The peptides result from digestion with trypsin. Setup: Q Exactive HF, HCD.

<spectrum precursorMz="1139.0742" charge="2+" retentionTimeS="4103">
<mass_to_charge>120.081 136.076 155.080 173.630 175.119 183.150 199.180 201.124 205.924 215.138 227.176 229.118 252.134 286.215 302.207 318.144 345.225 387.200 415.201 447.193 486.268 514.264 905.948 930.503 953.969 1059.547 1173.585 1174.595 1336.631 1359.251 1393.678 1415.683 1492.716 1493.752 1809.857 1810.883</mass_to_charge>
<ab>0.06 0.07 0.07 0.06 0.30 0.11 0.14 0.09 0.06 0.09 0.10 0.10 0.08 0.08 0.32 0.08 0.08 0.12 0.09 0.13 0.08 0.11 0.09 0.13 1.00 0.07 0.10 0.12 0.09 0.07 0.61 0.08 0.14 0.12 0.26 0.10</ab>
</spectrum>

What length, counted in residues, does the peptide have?
Number of residues: 22.

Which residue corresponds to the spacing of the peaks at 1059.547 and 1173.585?
Here the gap is 114.038, a match for asparagine (N) with its residue mass of 114.043.

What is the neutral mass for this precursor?
2276.134 Da, calculated as (m/z − 1.00728) × 2.

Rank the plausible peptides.
LIGSPPGYVGYNEGGQLTEAVR
Confidence: confident

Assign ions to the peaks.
{"136.08": "immonium Y", "155.08": "internal PG", "175.12": "y_1+", "199.18": "a_2+", "215.14": "internal LT", "227.18": "b_2+", "252.13": "internal PPG", "318.14": "internal PGY", "345.23": "y_3+", "415.20": "internal PPGY", "514.26": "internal PPGYV", "930.50": "y_9+", "953.97": "y_18++", "1059.55": "y_10+", "1173.59": "y_11+", "1174.60": "y_11+ isotope", "1336.63": "y_12+", "1393.68": "y_13+", "1809.86": "y_17+"}

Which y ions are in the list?
y1, y3, y9, y10, y11, y12, y13, y17 and y18.

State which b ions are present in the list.
b2.